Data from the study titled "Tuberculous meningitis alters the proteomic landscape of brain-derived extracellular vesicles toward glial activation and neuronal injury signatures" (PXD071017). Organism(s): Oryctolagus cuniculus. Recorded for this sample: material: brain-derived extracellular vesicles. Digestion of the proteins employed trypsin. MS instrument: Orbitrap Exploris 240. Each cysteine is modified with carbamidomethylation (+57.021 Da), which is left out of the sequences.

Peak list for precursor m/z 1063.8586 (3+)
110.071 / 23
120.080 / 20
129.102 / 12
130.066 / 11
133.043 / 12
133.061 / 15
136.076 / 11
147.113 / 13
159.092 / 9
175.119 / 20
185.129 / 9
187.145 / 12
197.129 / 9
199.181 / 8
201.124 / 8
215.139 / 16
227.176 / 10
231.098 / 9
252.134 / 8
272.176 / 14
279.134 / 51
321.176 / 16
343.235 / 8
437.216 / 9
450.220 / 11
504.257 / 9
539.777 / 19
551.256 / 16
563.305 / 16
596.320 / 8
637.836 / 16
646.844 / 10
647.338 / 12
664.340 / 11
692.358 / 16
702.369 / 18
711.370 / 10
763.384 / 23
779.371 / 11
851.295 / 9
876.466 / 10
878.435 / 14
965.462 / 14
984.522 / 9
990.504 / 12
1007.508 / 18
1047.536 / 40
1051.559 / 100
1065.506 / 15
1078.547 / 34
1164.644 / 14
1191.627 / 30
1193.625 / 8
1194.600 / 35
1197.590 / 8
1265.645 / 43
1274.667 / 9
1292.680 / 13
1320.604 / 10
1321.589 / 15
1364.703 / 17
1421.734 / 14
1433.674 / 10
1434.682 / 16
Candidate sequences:
* LLGIHCQNAALTEMCLVAFGNLAELESSK (confidence 99%)
Molecular formula: C137H225N37O44S3
Calculated monoisotopic mass: 3188.5668 Da
Mass error: -4.0 ppm
Cleavages seen: 18 of 28
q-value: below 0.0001
Protein match: Rap1 GTPase-GDP dissociation stimulator 1 (RAP1GDS1, G1TBU8)
Taxon: Oryctolagus cuniculus
Order not shown by the fragments: G3-A9, M14-L16
Ions assigned: y12 = 1265.645, y10 = 1047.536, y11 = 1194.600, b10 = 1078.547, b11 = 1191.627, H immonium = 110.071, y7 = 763.384, F immonium = 120.080, b10 2+ = 539.777, b9 = 1007.508, b13-H2O 2+ = 702.369, y13 = 1364.703, int(LT) = 215.139, y3 = 321.176, b12-H2O 2+ = 637.836, y6 = 692.358, y5 = 563.305, b13 = 1421.734, y1 = 147.113, b12 = 1292.680, int(LT-CO) = 187.145, C(cam) immonium = 133.043, y1-H2O = 129.102, y9 = 990.504, y4 = 450.220, b13 2+ = 711.370, b12 2+ = 646.844, b2 = 227.176, y8 = 876.466, b9 2+ = 504.257, int(LT-H2O) = 197.129, int(TE) = 231.098, int(AL) = 185.129, b12-H2O = 1274.667, b11 2+ = 596.320, a2 = 199.181